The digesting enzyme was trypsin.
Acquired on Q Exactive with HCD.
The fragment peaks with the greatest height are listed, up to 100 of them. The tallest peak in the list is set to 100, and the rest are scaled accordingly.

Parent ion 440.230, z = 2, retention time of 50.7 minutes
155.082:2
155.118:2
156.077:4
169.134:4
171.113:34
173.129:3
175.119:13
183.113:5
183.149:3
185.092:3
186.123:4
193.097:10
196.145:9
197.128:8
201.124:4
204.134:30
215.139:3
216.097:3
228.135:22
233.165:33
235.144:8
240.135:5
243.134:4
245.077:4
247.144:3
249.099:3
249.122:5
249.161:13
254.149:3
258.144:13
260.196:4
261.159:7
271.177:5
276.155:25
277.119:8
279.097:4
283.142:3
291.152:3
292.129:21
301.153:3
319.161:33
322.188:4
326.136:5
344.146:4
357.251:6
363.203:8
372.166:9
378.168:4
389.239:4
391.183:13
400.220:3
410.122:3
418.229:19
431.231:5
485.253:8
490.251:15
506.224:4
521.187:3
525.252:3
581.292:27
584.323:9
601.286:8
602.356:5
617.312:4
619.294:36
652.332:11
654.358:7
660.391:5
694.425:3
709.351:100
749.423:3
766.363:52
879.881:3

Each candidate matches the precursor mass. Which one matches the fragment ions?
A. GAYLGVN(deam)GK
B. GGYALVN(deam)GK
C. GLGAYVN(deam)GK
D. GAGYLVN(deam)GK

C
b and y ions matched in the spectrum: 4 for A, 4 for B, 9 for C and 3 for D.

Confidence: secure
Peak assignments:
b2: 171.113
y2-H2O: 186.123
y2: 204.134
b3: 228.135
y5^2+: 291.152
GAY internal: 292.129
y3-H2O: 301.153
y3: 319.161
YVN(deam) internal: 378.168
y4-H2O: 400.220
y4: 418.229
p-H2O^2+: 431.231
y5: 581.292
y6: 652.332
y7: 709.351